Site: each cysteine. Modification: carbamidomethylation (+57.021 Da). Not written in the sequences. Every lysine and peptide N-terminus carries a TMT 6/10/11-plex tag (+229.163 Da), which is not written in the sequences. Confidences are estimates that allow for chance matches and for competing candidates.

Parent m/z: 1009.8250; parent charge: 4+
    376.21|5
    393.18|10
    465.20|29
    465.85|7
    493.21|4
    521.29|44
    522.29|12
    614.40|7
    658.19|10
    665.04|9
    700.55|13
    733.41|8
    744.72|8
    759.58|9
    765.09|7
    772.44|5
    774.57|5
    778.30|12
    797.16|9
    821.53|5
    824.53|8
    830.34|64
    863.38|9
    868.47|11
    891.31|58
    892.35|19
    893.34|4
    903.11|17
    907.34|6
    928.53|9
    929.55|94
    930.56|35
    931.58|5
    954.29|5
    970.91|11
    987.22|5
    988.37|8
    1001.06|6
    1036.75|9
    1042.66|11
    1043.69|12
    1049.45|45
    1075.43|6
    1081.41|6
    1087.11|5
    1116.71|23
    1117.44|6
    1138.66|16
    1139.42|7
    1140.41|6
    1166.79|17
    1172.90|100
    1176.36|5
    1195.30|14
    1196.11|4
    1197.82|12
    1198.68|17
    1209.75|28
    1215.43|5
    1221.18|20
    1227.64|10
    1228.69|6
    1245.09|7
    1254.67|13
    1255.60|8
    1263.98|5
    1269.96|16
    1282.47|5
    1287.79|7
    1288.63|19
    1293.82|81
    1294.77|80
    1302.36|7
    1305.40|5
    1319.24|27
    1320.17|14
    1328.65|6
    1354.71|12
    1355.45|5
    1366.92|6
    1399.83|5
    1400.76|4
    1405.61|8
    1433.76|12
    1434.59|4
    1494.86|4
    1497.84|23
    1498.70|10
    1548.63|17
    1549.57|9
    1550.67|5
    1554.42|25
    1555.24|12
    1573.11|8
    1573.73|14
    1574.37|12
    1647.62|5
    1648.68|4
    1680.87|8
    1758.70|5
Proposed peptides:
* YQPCLPSTQEDVINKYLEATGQLPVKK (firm, 99%)
Modifications: only the fixed ones | Formula: C171[13C]16H303N39[15N]4O52S | Share of listed intensity explained: 63% | Bond coverage: 22 of 26 | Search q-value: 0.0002 | Source protein: Elongation factor G, mitochondrial (GFM1, Q96RP9) | Residues: 720-746 | Species: Homo sapiens | Residues the ladder does not order: P3-C4, N14-K15, G21-Q22, P24-V25
Labelled peaks: {"376.21": "y(1)", "393.18": "b(1)", "465.20": "y(4)(2+)", "493.21": "a(2)", "521.29": "b(2)", "522.29": "b(2) isotope", "614.40": "y(7)(2+)", "665.04": "y(8)(2+)", "700.55": "y(9)(2+)", "733.41": "y(2)", "759.58": "y(14)(3+)", "765.09": "y(10)(2+)", "778.30": "b(4)", "797.16": "y(15)(3+)", "821.53": "y(11)(2+)", "830.34": "y(16)(3+)", "863.38": "a(5)", "868.47": "y(17)(3+)", "891.31": "b(5)", "892.35": "b(5) isotope", "903.11": "y(12)(2+)", "929.55": "y(4)", "930.56": "y(4) isotope", "988.37": "b(6)", "1042.66": "y(5)", "1049.45": "y(22)(3+)", "1075.43": "b(7)", "1116.71": "b(15)(2+)", "1138.66": "y(14)(2+)", "1172.90": "y(25)(3+)", "1176.36": "b(8)", "1195.30": "y(15)(2+)", "1221.18": "b(26)(3+)", "1227.64": "y(7)", "1228.69": "y(7) isotope", "1254.67": "b(17)(2+)", "1302.36": "y(17)(2+)", "1319.24": "b(18)(2+)", "1328.65": "y(8)", "1354.71": "b(19)(2+)", "1366.92": "y(18)(2+)", "1399.83": "y(9)", "1400.76": "y(9) isotope", "1433.76": "b(21)(2+) or b(10)", "1497.84": "b(22)(2+)", "1548.63": "b(11)", "1549.57": "b(11) isotope", "1554.42": "b(23)(2+)", "1573.73": "y(22)(2+)", "1647.62": "b(12)", "1648.68": "b(12) isotope", "1758.70": "y(25)(2+)"}

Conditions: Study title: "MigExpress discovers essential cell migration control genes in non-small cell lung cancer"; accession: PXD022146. Source species: Homo sapiens. Conditions of this sample: material: cultured cells (cell lysate); medium: RPMI with 10% FBS. The digesting enzyme was trypsin. Mass spectrometer: Orbitrap Fusion Lumos. Fragmentation method: CID. Fragments were measured at unit resolution, so match them within 0.5 m/z.